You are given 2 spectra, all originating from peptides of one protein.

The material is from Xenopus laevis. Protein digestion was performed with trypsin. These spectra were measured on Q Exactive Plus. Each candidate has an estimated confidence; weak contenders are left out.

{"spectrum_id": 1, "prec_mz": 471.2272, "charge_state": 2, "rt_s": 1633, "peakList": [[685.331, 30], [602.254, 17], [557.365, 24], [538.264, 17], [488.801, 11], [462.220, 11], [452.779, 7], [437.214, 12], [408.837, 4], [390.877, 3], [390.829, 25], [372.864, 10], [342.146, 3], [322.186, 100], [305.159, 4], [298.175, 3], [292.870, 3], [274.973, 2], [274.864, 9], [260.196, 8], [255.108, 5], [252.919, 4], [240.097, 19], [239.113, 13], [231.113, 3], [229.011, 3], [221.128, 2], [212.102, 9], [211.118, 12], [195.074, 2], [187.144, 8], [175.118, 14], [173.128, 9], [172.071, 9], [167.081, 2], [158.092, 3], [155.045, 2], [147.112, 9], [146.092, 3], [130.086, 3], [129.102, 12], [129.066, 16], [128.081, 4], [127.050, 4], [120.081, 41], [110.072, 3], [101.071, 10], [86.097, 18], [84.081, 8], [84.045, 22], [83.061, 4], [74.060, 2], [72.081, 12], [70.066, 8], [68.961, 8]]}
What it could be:
1. QQFTDFR (high, 99%)
Labelled peaks: 322.186 (y2); 120.081 (F immonium); 685.331 (y5); 84.045 (Q-NH3 immonium); 240.097 (b2-NH3); 538.264 (y4); 602.254 (b5-H2O); 175.118 (y1); 239.113 (b2-H2O); 437.214 (y3); 462.220 (prec-H2O 2+); 101.071 (a1); 305.159 (y2-NH3); 158.092 (y1-NH3); 74.060 (T immonium)

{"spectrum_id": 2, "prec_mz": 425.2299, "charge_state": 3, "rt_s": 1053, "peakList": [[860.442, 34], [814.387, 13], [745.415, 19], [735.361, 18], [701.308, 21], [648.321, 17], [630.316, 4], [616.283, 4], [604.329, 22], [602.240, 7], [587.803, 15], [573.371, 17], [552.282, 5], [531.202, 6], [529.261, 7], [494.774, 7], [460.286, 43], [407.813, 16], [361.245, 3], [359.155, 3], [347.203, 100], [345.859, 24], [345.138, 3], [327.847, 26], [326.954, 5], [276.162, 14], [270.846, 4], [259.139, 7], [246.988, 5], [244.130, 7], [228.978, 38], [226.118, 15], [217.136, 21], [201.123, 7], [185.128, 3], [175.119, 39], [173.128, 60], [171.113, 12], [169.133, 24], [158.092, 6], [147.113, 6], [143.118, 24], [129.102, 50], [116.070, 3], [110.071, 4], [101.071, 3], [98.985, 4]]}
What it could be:
1. VADKDGDLIATR (high, 99%)
Labelled peaks: 347.203 (y3); 460.286 (y4); 175.119 (y1); 860.442 (y8); 143.118 (a2); 701.308 (b7); 745.415 (y7); 573.371 (y5); 587.803 (y11 2+); 276.162 (y2); 814.387 (b8); 171.113 (b2); 494.774 (y9 2+); 259.139 (y2-NH3); 244.130 (int DK); 529.261 (b5); 158.092 (y1-NH3); 552.282 (y10 2+); 185.128 (int IA); 359.155 (int DKD)

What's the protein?
reticulocalbin 3 L homeolog isoform X1 (rcn3.L, A0A8J0T8K1).

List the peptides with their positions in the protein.
VADKDGDLIATR (172-183), QQFTDFR (245-251).

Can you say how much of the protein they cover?
A total of 19 of 326 residues (6%).